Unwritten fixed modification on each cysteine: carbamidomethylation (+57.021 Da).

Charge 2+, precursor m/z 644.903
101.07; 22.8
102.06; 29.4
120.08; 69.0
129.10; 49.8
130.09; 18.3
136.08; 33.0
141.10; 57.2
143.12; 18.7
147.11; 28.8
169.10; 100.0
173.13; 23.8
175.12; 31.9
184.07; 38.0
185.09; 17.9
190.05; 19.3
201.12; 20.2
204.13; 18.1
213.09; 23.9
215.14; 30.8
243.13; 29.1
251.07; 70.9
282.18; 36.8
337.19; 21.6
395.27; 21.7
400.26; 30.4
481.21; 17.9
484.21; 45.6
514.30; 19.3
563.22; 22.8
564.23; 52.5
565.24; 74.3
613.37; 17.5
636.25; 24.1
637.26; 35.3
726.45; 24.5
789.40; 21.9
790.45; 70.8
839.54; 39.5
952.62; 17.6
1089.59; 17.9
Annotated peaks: 147.11 -> y1+ +K, 204.13 -> y2+ +G, 400.26 -> y4+ +PV, 514.30 -> y5+ +N, 726.45 -> y7+ +LV, 839.54 -> y8+ +L, 952.62 -> y9+ +I, 169.10 -> b2+ +PA, 337.19 -> b4+ +PA, 129.10 -> y1-H2O+, 130.09 -> y1-NH3+, 141.10 -> a2+, 282.18 -> internal PAI, 395.27 -> internal PAIL
Potential peptides:
1) PAPAILLVNPVGK: very strong, 99%
Mods: none; Molecular formula: C61H105N15O15; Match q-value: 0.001; Protein: Uncharacterized protein (D9Q98_008196, A0A9D4YTB7); Protein positions: 320-332; Species: Chlorella vulgaris; Neutral mass: 1287.791 Da; Residues whose order the peaks leave open: P1-A2, P3-A4, L7-V8, P10-V11

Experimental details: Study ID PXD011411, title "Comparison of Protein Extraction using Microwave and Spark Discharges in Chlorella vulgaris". The analysed material came from Chlorella vulgaris. Sample conditions: material: whole cells; treatment: spark discharge; extract: pellet; time: directly processed. Enzymatic digestion was performed using trypsin. The mass spectrometer used was Q Exactive, with HCD as the fragmentation method.